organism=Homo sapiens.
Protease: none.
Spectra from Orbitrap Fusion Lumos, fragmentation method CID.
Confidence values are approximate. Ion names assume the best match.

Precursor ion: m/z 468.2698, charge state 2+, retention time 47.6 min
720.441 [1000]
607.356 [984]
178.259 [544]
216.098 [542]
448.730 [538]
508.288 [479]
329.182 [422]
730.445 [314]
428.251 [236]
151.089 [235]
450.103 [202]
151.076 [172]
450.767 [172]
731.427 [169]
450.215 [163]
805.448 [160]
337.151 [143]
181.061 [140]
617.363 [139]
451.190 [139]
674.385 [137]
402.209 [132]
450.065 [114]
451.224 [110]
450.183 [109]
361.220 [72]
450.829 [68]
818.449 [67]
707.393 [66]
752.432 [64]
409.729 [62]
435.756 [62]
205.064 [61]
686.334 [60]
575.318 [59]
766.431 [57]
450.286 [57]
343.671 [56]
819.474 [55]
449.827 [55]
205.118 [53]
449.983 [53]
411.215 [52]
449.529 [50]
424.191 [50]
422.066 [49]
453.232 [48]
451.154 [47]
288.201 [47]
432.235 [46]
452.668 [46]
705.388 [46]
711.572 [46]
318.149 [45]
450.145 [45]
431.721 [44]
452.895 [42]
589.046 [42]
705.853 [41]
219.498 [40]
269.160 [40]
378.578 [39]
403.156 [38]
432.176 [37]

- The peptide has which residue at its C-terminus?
  V = valine.

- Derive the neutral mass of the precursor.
  934.525 Da, i.e. (m/z − 1.00728) × 2.

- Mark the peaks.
  205.12 = y2 +SV, 361.22 = y3 +R, 508.29 = y4 +F, 607.36 = y5 +V, 720.44 = y6 +I, 216.10 = b2 +SQ, 329.18 = b3 +I, 428.25 = b4 +V, 575.32 = b5 +F, 731.43 = b6 +R, 818.45 = b7 +S, 409.73 = b7^2

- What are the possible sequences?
  1. SQIVFRSV (0.99)